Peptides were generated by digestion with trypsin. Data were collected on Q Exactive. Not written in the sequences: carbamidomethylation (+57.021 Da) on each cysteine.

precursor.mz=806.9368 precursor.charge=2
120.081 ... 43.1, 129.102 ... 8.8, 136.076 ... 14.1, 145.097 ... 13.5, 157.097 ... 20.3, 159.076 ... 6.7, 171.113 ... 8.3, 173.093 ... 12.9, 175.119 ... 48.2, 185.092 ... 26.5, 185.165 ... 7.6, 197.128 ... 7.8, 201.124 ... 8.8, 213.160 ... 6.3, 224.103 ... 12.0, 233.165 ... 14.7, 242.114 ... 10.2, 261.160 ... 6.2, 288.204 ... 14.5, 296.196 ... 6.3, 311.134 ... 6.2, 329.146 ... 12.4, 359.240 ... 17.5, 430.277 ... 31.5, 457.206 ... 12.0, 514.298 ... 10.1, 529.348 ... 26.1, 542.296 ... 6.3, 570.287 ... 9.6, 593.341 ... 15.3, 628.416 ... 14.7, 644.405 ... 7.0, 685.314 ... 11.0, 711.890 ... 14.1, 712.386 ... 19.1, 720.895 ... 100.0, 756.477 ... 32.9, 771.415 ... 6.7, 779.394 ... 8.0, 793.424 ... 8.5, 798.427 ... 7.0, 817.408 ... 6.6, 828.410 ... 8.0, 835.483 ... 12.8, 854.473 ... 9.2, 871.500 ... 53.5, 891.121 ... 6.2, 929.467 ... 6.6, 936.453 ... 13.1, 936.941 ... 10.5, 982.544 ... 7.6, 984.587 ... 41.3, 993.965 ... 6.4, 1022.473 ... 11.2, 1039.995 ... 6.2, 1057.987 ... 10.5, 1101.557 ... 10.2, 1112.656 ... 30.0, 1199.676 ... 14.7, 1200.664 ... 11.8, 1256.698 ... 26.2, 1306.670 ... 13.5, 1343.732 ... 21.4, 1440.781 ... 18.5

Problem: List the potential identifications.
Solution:
  ATPSGSQLDQVVAAIR (confidence 0.99)

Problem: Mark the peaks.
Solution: 720.895: y14 2+; 871.500: y8; 175.119: y1; 984.587: y9; 756.477: y7; 430.277: y4; 185.092: int PS; 1256.698: y12; 529.348: y5; 1343.732: y13; 157.097: int PS-CO; 712.386: y14-NH3 2+; 1440.781: y14; 359.240: y3; 628.416: y6; 1199.676: y11; 288.204: y2; 711.890: y14-H2O 2+; 145.097: a2; 173.093: b2; 329.146: int PSGS; 457.206: int PSGSQ; 224.103: int PSG-H2O; 242.114: int PSG; 570.287: int PSGSQL; 854.473: y8-NH3; 171.113: int VA; 798.427: precursor-NH3 2+; 771.415: y15 2+

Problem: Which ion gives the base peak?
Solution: Assignment for m/z 720.895: y14 2+, i.e. the last 14 residues (PSGSQLDQVVAAIR), charge 2+.

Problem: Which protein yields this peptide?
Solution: Uncharacterized protein (FRAAL2646, Q0RMF9), residues 395 to 410.